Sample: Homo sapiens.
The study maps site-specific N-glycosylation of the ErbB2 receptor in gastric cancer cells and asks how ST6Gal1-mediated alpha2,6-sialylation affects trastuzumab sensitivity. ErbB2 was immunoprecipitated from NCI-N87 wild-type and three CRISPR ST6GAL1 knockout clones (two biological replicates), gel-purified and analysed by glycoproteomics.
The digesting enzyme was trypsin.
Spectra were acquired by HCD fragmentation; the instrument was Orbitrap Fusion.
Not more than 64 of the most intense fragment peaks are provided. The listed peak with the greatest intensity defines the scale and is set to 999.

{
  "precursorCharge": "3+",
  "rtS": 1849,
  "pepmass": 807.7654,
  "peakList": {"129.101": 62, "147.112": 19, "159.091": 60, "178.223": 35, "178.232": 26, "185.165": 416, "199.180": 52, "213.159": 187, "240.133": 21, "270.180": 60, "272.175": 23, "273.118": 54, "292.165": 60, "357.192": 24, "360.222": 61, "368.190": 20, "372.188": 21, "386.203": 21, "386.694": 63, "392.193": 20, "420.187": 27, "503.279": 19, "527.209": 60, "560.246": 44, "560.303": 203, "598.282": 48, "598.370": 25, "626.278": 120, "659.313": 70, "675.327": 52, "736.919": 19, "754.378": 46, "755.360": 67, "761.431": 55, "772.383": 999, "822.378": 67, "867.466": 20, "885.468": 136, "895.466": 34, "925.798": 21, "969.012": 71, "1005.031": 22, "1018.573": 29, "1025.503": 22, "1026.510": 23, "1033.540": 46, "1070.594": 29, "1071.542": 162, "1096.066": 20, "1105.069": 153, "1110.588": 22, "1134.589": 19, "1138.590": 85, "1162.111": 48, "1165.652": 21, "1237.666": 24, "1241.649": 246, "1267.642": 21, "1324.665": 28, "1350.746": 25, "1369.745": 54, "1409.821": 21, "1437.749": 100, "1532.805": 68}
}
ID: VLGSGAFGTVYKGIWIPDGE[Methyl]NVK (90%)
Chemical formula: C113H173N27O32; Bonds covered: 16 of 22; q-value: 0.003; Protein match: Receptor tyrosine-protein kinase erbB-2 (ERBB2, P04626); Protein positions: 725-747; Neutral mass: 2420.274 Da; Order not fixed by the main ion series: V1-L2, S4-A6, G8-V10, N21-V22
Assignments:
129.101,y1-H2O
147.112,y1
159.091,imm(W)
185.165,a2
213.159,b2
270.180,b3
273.118,int GSGA
292.165,int YK
357.192,int GIW
360.222,y3
386.694,y7^2
503.279,y4
527.209,int PDGE[Methyl]N
560.303,y5
626.278,int PDGE[Methyl]NV
675.327,y6
754.378,y7-H2O
755.360,y7-NH3
772.383,y7
885.468,y8
895.466,y16^2
969.012,y17^2
1071.542,y9
1096.066,y21-H2O^2
1105.069,y21^2
1237.666,b13
1241.649,y11
1350.746,b14
1369.745,y12
1532.805,y13